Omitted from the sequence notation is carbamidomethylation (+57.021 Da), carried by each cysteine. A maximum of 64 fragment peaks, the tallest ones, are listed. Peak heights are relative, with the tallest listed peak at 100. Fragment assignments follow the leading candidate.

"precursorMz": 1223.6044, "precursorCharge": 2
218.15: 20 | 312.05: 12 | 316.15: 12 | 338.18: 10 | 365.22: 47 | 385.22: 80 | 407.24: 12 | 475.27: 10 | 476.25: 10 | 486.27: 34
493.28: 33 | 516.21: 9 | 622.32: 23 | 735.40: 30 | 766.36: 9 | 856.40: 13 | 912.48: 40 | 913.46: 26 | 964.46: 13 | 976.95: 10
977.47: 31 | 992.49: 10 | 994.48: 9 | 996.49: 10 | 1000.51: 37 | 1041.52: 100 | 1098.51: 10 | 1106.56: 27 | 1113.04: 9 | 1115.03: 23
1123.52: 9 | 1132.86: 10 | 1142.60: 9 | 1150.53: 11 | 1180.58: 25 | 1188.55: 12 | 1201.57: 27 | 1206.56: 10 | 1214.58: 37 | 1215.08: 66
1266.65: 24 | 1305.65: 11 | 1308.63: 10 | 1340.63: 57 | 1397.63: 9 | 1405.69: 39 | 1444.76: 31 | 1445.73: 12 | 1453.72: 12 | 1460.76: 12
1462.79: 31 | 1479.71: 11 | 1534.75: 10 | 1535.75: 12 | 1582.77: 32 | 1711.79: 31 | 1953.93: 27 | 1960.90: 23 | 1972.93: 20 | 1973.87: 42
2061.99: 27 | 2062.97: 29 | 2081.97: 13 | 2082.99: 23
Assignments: y2 218.15, y3 365.22, y4 493.28, y5 622.32, y6 735.40, y9 1106.56, y11 1308.63, y12 1405.69, y13 1534.75, y18 2061.99, b3 385.22, b4 486.27, b8 912.48, b9 1041.52, b12 1340.63, b13 1453.72, b14 1582.77, b15 1711.79, b15^2 856.40, b17 1953.93, b17^2 977.47, b18 2081.97, b19^2 1115.03, b20^2 1150.53, y4-H2O 475.27, y4-NH3 476.25, p-H2O^2 1214.58, p-NH3^2 1215.08, internal SDL 316.15, y13 isotope 1535.75, b18 isotope 2082.99
Suggested sequence: RIDTPSLEEPSDLEELEQFAK
Posterior probability: 0.99
PTMs: none | Elemental formula: C106H168N26O40 | Calculated monoisotopic mass: 2445.1911 Da | Intensity explained: 63% | Backbone bonds with an ion: 14 of 20 | Source protein: POU domain, class 2, transcription factor 1 (POU2F1, P14859) | Residues: 273-293 | Protein's organism: Homo sapiens | Neutral mass: 2445.194 Da

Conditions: Sample source (organism): Homo sapiens. Proteolysis: trypsin. These are HCD spectra.